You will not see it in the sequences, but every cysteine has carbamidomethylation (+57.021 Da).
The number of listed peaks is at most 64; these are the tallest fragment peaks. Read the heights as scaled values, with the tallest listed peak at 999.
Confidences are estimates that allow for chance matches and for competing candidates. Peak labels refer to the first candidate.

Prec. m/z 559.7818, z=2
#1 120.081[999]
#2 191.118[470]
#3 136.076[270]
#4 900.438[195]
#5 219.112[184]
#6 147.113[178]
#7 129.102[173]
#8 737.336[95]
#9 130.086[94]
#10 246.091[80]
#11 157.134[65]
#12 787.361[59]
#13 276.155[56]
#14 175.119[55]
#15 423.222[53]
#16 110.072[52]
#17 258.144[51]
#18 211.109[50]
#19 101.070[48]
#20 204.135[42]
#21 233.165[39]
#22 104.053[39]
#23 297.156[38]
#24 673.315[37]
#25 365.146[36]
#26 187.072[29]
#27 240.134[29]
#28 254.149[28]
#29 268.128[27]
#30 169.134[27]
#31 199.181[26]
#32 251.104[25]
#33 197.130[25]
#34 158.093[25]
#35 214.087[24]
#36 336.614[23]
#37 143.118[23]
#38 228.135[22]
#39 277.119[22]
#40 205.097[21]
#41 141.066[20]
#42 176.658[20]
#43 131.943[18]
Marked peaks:
y1 +K 147.113
y2 +E 276.155
y3 +F 423.222
y5 +SY 673.315
y6 +N 787.361
y7 +L 900.438
b2 +AF 219.112
y1-H2O 129.102
y1-NH3 130.086
y2-H2O 258.144
a2 191.118
internal LN 228.135
internal SY 251.104
internal FE 277.119
internal NSY 365.146
imm(F) 120.081
imm(Y) 136.076
Peptide call: AFLNSYFEK (0.99)
Theoretical neutral mass: 1117.5444 Da
Precursor mass error: +4.1 ppm
Observed mass: 1117.549 Da
Residues the ladder does not order: A1-F2, S5-Y6

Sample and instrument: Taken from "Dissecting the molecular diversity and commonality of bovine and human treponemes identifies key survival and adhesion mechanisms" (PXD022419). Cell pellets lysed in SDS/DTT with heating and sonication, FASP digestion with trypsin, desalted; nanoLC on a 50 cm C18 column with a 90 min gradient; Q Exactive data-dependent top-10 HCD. Recorded for this sample: organism: Treponema pedis; material: cell pellet. The peptides result from digestion with trypsin. Data acquired on Q Exactive.